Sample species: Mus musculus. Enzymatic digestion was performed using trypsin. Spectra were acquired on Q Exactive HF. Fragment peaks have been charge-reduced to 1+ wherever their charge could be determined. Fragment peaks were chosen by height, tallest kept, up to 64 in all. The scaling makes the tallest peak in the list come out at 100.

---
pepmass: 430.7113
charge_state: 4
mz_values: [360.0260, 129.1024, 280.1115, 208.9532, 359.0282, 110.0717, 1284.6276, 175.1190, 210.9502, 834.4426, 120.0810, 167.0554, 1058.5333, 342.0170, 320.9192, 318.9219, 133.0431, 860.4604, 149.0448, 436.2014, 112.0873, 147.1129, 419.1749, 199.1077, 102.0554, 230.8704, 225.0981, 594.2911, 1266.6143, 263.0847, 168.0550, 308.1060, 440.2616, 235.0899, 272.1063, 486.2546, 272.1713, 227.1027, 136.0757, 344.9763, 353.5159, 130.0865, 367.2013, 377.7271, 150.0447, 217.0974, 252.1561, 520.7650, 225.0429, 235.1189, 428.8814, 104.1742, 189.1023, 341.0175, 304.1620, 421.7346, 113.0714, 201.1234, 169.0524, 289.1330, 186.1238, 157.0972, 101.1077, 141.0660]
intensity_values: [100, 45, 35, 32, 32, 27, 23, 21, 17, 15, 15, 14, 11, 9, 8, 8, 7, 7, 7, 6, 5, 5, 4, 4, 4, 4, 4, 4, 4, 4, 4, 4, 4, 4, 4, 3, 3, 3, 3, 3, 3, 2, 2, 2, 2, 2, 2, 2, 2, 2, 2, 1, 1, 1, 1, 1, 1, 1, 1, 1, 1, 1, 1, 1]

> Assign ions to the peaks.
175.1190 [y1 +R]; 252.1561 [y4 2+ +ATR]; 367.2013 [y6 2+ +TE]; 834.4426 [y7 +T]; 486.2546 [y8 2+ +H]; 1058.5333 [y9 +S]; 353.5159 [y9 3+]; 594.2911 [y10 2+ +E]; 1284.6276 [y11 +P]; 428.8814 [y11 3+]; 289.1330 [b2 +KC(+57.02)]; 436.2014 [b3 +F]; 520.7650 [y9-H2O 2+]; 1266.6143 [y11-H2O]; 272.1063 [b2-NH3]; 419.1749 [b3-NH3]; 101.1077 [a1]; 102.0554 [immonium E]; 110.0717 [immonium H]; 112.0873 [immonium R-NH3]; 120.0810 [immonium F]; 133.0431 [immonium C(cam)]

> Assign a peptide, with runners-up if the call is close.
KC(+57.02)FPESHTTEATRR, 0.99

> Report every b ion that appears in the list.
b2 and b3.

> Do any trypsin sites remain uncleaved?
It contains 2, located after K1 and R13.

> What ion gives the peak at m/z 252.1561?
m/z 252.1561 represents y4 2+, namely the last 4 residues (ATRR), charge 2+.